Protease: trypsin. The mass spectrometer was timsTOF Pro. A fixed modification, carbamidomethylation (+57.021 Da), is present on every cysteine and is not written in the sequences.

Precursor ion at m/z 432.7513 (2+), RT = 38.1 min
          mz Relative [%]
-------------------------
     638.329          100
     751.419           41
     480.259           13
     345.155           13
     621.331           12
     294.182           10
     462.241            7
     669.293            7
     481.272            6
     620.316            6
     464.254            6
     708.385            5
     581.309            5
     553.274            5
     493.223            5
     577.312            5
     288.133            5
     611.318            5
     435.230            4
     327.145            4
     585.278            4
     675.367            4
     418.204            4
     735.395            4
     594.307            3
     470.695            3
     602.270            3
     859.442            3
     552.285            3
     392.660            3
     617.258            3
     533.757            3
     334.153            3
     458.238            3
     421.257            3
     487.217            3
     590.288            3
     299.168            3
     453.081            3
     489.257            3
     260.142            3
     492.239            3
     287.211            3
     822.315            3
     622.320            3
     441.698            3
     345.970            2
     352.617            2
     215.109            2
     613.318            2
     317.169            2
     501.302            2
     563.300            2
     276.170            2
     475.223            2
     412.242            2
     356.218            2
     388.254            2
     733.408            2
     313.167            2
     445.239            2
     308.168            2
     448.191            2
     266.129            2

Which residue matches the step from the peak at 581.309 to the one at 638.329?
The spacing of 57.020 matches glycine (G), whose residue mass is 57.021.

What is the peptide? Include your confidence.
IIGTWFK (near certain, 99%)

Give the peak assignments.
y2 +FK 294.182; y3 +W 480.259; y4 +T 581.309; y5 +G 638.329; y6 +I 751.419; y2-H2O 276.170; y4-H2O 563.300; y5-H2O 620.316; y6-H2O 733.408; TW-CO internal 260.142; TW internal 288.133; GTW-H2O internal 327.145; WF internal 334.153; GTW internal 345.155; IGTW internal 458.238

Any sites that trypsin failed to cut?
It has none.

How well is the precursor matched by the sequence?
The calculated m/z comes out at 432.7525, for an error of -2.9 ppm.